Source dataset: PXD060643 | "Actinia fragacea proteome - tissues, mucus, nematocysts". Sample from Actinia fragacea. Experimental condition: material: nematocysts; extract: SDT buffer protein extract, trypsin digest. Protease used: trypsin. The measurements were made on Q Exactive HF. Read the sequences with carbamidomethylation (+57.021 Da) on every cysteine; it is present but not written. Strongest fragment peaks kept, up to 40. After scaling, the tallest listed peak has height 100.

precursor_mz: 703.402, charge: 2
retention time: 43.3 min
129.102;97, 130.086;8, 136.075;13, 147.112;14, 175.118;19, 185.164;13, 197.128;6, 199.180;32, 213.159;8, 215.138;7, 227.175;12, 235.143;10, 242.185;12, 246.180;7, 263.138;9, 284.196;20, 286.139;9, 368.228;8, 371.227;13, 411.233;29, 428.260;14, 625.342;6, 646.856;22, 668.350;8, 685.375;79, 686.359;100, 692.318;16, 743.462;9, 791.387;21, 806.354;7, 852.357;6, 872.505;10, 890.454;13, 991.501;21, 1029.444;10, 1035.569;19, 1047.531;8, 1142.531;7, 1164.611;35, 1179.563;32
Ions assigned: y(1) (147.112), y(2) (246.180), y(7) (743.462), y(8) (872.505), y(9) (1035.569), y(10) (1164.611), y(11)²⁺ (646.856), b(2) (242.185), b(3) (371.227), b(9) (1047.531), y(1)-H2O (129.102), y(1)-NH3 (130.086), internal-ALV (284.196), Imm-Y (136.075)
Candidate sequences:
* IKEYEAELALVK, 0.99
Modified residues: none; Molecular formula: C65H108N14O20; Calculated mass: 1404.7864 Da; Share of listed intensity explained: 36%; Bonds covered: 8 of 11; Measured neutral mass: 1404.789 Da